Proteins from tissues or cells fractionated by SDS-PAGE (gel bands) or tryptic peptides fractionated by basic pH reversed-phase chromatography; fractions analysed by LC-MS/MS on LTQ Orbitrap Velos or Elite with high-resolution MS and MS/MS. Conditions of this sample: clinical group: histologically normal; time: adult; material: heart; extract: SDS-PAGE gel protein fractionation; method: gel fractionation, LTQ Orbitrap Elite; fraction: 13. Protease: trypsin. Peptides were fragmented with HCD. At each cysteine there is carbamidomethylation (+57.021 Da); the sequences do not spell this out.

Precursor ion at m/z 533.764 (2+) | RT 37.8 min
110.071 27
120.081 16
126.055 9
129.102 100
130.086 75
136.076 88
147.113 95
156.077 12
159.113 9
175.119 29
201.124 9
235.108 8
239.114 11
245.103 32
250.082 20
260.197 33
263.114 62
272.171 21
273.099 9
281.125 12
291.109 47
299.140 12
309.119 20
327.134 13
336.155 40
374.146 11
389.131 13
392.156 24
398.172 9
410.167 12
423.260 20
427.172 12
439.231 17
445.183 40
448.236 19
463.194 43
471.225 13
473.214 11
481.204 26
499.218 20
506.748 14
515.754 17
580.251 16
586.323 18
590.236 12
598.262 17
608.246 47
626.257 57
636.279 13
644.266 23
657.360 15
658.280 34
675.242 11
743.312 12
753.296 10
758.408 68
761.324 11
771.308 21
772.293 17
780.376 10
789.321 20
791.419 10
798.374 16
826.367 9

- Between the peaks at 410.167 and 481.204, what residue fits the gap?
  The distance between the peaks is 71.037, which fits the residue mass of alanine (A), 71.037.

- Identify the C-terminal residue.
  Lysine, written K.

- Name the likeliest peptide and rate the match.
  - (+42.01)-EHTAYYIK [99%]

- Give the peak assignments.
  129.102 = y1-H2O+; 147.113 = y1+; 136.076 = immonium Y; 130.086 = y1-NH3+; 758.408 = y6+; 626.257 = b5-H2O+; 291.109 = b2-H2O+; 463.194 = b4-H2O+; 336.155 = int(TAY); 260.197 = y2+; 110.071 = immonium H; 481.204 = b4+; 392.156 = b3-H2O+; 644.266 = b5+; 499.218 = int(TAYY); 789.321 = b6-H2O+; 309.119 = b2+; 423.260 = y3+; 448.236 = y7++; 586.323 = y4+; 439.231 = y7-H2O++; 657.360 = y5+; 327.134 = int(YY); 281.125 = a2+; 299.140 = int(YY-CO); 410.167 = b3+; 473.214 = int(HTAY); 239.114 = int(HT); 398.172 = int(AYY); 235.108 = int(AY)

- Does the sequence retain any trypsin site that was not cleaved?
  No site was missed.

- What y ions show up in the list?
  y1, y2, y3, y4, y5, y6 and y7.

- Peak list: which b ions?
  b2, b3, b4 and b5.